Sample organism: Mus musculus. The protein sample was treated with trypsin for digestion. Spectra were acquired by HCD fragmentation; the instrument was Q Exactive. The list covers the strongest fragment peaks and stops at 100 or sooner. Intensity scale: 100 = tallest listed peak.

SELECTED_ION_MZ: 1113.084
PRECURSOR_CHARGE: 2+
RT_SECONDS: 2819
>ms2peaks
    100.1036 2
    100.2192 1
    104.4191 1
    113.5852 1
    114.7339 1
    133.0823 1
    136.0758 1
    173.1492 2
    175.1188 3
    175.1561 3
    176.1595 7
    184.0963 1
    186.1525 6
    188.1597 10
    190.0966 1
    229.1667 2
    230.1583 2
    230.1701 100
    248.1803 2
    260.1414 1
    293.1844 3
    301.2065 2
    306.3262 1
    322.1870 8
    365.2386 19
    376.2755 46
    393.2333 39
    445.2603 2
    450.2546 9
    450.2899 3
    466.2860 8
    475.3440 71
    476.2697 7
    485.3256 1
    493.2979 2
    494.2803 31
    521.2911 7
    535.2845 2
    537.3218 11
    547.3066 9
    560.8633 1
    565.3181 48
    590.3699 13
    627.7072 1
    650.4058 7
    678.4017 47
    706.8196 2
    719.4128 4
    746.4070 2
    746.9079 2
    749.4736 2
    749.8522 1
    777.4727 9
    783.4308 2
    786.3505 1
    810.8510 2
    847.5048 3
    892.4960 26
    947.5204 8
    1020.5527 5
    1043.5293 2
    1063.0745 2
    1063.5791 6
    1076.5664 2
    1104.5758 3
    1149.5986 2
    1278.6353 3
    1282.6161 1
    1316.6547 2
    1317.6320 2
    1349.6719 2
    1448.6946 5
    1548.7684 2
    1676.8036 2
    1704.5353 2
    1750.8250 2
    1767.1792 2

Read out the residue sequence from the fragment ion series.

With a charge of 2+, the precursor at m/z 1113.084 amounts to 2224.153 Da as a neutral molecule.

The y series is read from the C-terminus and starts from water plus a proton (19.018):
y1 376.2755: +357.2577 = K(+229.16)
y2 475.3440: +99.0685 = V
y3 590.3699: +115.0259 = D
y4 719.4128: +129.0429 = E
y 947.5204: +228.1076 = tentatively D + L/I, or E + V, or M + P, order unknown
y 1076.5664: +129.0460 = E
y 1448.6946: +372.1282 = a gap of unknown composition
Between the last y ion and the whole peptide (MH+): 776.47 = a gap of unknown composition

b ladder (N-terminus first), start = proton (1.007):
b1 393.2333: +392.2260 = Y with the terminal +229.16
b2 494.2803: +101.0470 = T
b3 565.3181: +71.0378 = A
b4 678.4017: +113.0836 = L/I
b5 777.4727: +99.0710 = V
b6 892.4960: +115.0233 = D
b7 1020.5527: +128.0567 = Q
b8 1149.5986: +129.0459 = E
b9 1278.6353: +129.0367 = E
b 1750.8250: +472.1897 = a gap of unknown composition
Going from the last b ion to the whole peptide (MH+ minus water): 456.33 = tentatively K(+229.16) + V, order unknown

These steps get as far as [TMT6plex]-YTALVDQEE{228.1076}EDVK[TMT6plex], leaving the gaps open. Leu and Ile weigh the same, so both are written L.

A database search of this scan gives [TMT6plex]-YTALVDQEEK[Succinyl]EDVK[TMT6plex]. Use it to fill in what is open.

228.1076: K[Succinyl], 228.111 by calculation
The whole peptide comes to 2224.152 Da, against 2224.153 measured.

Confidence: 90%
Matched peaks:
* 136.0758 = imm. Y
* 230.1701 = cleaved tag
* 365.2386 = a1
* 376.2755 = y1
* 393.2333 = b1
* 466.2860 = a2
* 475.3440 = y2
* 476.2697 = b2-H2O
* 494.2803 = b2
* 537.3218 = a3
* 547.3066 = b3-H2O
* 565.3181 = b3
* 590.3699 = y3
* 650.4058 = a4
* 678.4017 = b4
* 719.4128 = y4
* 749.4736 = a5
* 777.4727 = b5
* 892.4960 = b6
* 947.5204 = y5
* 1020.5527 = b7
* 1076.5664 = y6
* 1104.5758 = prec-NH3++
* 1149.5986 = b8
* 1278.6353 = b9
* 1448.6946 = y9
* 1750.8250 = b12